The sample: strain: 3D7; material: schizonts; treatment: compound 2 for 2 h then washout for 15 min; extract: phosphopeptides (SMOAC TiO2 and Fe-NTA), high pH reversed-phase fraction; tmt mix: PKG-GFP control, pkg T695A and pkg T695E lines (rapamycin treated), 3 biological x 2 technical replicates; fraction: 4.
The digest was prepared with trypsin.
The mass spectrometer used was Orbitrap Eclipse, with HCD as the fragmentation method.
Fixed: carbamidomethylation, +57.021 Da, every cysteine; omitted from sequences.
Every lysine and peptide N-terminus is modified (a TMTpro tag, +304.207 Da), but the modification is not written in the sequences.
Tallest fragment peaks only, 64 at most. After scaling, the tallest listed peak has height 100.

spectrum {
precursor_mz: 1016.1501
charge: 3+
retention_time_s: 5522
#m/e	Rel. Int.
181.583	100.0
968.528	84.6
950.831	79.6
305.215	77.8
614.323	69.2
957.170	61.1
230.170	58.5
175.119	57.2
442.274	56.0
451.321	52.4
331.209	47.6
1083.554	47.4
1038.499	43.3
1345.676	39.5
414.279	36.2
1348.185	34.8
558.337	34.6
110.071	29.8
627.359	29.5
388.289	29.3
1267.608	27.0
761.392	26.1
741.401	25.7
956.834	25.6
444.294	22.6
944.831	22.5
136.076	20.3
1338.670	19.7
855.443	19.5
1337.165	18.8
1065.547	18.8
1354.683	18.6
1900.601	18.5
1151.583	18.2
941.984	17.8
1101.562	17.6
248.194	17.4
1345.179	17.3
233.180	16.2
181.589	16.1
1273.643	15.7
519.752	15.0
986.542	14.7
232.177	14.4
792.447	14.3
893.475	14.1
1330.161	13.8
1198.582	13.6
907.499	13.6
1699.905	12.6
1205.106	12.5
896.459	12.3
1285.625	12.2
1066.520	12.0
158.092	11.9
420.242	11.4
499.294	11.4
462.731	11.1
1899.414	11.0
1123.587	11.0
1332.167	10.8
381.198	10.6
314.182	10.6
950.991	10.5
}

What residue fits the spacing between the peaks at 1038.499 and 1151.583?
The observed gap, 113.084, agrees with the residue mass of leucine or isoleucine (L/I), 113.084.

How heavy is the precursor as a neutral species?
3045.428 Da, the result of (m/z minus 1.00728) times 3.

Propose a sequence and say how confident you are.
HGDFYNIKS(ph)DDLNNS(ph)NIGVR (0.99)

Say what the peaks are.
175.119 = y(1)+, 331.209 = y(3)+, 444.294 = y(4)+, 558.337 = y(5)+, 442.274 = b(1)+, 499.294 = b(2)+, 614.323 = b(3)+, 761.392 = b(4)+, 381.198 = b(4)++, 462.731 = b(5)++, 1038.499 = b(6)+, 519.752 = b(6)++, 1151.583 = b(7)+, 792.447 = b(8)++, 158.092 = y(1)-NH3+, 314.182 = y(3)-NH3+, 627.359 = y(6)-H3PO4+, 741.401 = y(7)-H3PO4+, 855.443 = y(8)-H3PO4+, 968.528 = y(9)-H3PO4+, 1083.554 = y(10)-H3PO4+, 1198.582 = y(11)-H3PO4+, 941.984 = b(11)-H3PO4++, 414.279 = a(1)+, 1123.587 = a(7)+, 110.071 = imm(H), 136.076 = imm(Y), 305.215 = cleaved tag

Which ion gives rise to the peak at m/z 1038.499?
The ion b(6)+ accounts for m/z 1038.499: the first 6 residues (HGDFYN), charge 1+.

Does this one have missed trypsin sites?
1; cleavage was missed after K8.

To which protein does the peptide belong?
C2 domain-containing protein (PF3D7_0208100.1, O96168), residues 784 to 803.

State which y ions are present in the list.
y1, y3, y4 and y5.